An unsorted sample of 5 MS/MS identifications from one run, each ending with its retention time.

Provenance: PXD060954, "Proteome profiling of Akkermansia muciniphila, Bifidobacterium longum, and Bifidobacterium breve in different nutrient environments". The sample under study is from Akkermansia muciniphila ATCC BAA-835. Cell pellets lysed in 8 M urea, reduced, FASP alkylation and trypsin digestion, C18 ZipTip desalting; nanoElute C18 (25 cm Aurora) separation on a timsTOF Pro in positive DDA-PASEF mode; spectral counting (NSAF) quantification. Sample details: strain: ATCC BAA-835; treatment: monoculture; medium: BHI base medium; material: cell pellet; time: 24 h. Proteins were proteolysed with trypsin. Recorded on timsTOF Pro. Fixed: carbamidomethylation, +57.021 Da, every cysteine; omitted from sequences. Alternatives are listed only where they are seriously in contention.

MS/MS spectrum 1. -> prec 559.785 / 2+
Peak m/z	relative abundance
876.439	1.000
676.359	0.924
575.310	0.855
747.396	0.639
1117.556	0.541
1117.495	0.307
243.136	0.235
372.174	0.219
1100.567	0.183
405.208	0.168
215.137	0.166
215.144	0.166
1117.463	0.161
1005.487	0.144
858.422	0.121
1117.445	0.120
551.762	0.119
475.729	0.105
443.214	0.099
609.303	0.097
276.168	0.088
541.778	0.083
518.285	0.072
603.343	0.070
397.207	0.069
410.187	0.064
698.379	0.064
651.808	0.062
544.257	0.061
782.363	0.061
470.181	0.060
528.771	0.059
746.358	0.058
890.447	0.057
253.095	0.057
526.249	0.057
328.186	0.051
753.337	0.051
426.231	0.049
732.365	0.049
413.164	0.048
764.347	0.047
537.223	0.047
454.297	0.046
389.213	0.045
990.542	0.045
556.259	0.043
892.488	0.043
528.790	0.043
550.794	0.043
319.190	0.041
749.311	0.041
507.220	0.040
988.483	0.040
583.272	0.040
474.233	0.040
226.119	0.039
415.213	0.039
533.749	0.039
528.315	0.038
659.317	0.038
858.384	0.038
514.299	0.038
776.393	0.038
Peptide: LEEATGIETR [99%]
Interpreted peaks:
876.44  y8
676.36  y6
575.31  y5
747.40  y7
243.14  b2
372.17  b3
405.21  y3
215.14  a2
1005.49  y9
858.42  y8-H2O
443.21  b4
276.17  y2
518.29  y4
544.26  b5
526.25  b5-H2O
550.79  precursor-H2O 2+
583.27  b6-H2O
Elution time: 10.3 minutes

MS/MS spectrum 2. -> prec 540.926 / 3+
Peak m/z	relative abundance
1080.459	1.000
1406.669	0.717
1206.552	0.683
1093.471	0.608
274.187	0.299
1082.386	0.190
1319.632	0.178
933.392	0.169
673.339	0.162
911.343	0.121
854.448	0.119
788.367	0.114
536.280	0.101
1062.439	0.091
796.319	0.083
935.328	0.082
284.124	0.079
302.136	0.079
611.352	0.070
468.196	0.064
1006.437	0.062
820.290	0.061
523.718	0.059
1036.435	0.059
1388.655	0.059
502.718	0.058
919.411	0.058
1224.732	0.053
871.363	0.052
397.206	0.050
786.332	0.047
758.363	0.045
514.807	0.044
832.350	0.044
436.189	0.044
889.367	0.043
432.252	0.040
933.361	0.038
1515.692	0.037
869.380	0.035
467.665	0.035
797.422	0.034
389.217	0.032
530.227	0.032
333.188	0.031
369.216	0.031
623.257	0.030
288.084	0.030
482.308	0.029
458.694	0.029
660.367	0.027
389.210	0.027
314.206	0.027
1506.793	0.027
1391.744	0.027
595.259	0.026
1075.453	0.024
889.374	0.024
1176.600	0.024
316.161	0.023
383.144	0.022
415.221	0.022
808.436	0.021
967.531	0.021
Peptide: DVSLLSSMDHFDVR [99%]
Interpreted peaks:
1406.67  y12
1206.55  y10
1093.47  y9
274.19  y2
1319.63  y11
673.34  y5
788.37  y6
536.28  y4
284.12  b3-H2O
302.14  b3
1006.44  y8
1388.66  y12-H2O
919.41  y7
397.21  b4-H2O
389.22  y3
314.21  int SLL
1075.45  y9-H2O
415.22  b4
Probable co-eluting peptide: LLGWELPPR [z=2] - y4 482.31, y5 611.35, y7 854.45, y8 967.53
Elution time: 21.2 minutes

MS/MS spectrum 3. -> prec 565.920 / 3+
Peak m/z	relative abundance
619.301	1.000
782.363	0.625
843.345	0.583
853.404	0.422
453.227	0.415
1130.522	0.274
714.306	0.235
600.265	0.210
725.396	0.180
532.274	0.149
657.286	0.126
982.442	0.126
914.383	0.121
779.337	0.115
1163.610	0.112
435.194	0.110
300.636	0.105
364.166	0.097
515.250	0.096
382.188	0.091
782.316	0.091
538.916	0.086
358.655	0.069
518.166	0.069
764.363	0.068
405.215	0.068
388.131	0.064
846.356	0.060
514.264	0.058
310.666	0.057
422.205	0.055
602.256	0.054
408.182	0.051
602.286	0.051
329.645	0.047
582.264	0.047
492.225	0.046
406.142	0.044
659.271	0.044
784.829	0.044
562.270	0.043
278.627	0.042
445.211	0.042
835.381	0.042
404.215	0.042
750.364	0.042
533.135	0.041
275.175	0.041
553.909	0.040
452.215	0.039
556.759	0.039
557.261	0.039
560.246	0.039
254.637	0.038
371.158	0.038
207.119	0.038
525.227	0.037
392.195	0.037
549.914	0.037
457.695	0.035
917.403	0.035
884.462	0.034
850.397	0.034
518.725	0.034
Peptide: HIMAM(ox)GGEAYSQEGAK [99%]
Interpreted peaks:
619.30  y6
782.36  y7
843.35  b8
853.40  y8
453.23  b4
714.31  b7
600.27  b5
532.27  y5
657.29  b6
982.44  y9
914.38  b9
300.64  b5 2+
515.25  y5-NH3
382.19  b3
764.36  y7-H2O
514.26  y5-H2O
602.29  y6-NH3
582.26  b5-H2O
835.38  y8-H2O
404.22  y4
275.18  y3
560.25  precursor-NH3 3+
457.70  b9 2+
Elution time: 8.6 minutes

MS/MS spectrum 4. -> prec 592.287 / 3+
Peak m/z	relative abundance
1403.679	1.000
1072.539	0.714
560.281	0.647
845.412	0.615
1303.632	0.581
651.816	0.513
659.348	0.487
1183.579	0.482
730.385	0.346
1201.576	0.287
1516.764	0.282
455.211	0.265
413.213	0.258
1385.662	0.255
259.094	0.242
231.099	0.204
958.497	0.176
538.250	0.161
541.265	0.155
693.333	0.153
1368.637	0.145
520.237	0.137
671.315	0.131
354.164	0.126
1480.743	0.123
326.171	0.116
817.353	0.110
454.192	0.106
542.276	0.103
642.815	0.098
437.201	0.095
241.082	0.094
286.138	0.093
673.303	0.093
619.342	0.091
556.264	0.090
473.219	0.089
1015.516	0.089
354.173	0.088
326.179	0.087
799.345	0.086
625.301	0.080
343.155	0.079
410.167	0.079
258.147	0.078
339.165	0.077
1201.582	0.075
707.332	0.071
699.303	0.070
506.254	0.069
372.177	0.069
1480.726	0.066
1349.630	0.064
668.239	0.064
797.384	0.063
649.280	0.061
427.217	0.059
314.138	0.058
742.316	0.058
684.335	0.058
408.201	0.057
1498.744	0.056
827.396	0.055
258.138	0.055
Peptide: EEITTEGGLDAVFHEK [99%]
Interpreted peaks:
1403.68  y13
1072.54  y10
560.28  y4
845.41  y7
651.82  y12 2+
659.35  y5
1183.58  y11-H2O
730.39  y6
1516.76  y14
455.21  b4-H2O
413.21  y3
1385.66  y13-H2O
259.09  b2
231.10  a2
958.50  y8
693.33  y13-H2O 2+
354.16  b3-H2O
817.35  b8
542.28  y4-H2O
642.82  y12-H2O 2+
241.08  b2-H2O
286.14  int GLD
556.26  b5-H2O
473.22  b4
1015.52  y9
799.35  b8-H2O
258.15  y2-H2O
1201.58  y11
372.18  b3
742.32  b7-H2O
1498.74  y14-H2O
827.40  y7-H2O
Elution time: 17.6 minutes

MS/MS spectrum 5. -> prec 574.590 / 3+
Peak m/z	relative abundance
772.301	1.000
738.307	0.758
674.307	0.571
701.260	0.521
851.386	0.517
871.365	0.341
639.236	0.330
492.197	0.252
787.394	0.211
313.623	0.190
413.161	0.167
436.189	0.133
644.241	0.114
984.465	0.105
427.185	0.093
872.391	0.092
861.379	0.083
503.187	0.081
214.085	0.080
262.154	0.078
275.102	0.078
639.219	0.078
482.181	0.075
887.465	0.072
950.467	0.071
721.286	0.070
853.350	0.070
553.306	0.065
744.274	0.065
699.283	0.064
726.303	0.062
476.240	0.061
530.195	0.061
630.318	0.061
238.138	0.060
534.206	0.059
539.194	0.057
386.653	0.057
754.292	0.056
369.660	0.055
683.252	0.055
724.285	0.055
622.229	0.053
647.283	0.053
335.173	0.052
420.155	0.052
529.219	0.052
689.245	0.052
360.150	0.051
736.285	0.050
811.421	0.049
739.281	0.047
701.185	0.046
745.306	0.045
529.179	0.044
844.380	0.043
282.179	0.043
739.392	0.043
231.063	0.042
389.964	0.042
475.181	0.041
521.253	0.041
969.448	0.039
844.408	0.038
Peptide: HGSMSGSGAVIVM(ox)DDSR [99%]
Interpreted peaks:
772.30  b9
738.31  y6
674.31  y6-CH4SO
701.26  b8
851.39  y7
871.37  b10
639.24  y5
492.20  y4
787.39  y7-CH4SO
313.62  b7-H2O 2+
413.16  b4
436.19  b10 2+
644.24  b7
984.47  b11
427.19  b10-H2O 2+
861.38  precursor 2+
262.15  y2
482.18  b5-H2O
950.47  y8
721.29  y6-NH3
853.35  b10-H2O
539.19  b6-H2O
386.65  b9 2+
754.29  b9-H2O
369.66  y6 2+
683.25  b8-H2O
360.15  y3-NH3
475.18  y4-NH3
Elution time: 10.4 minutes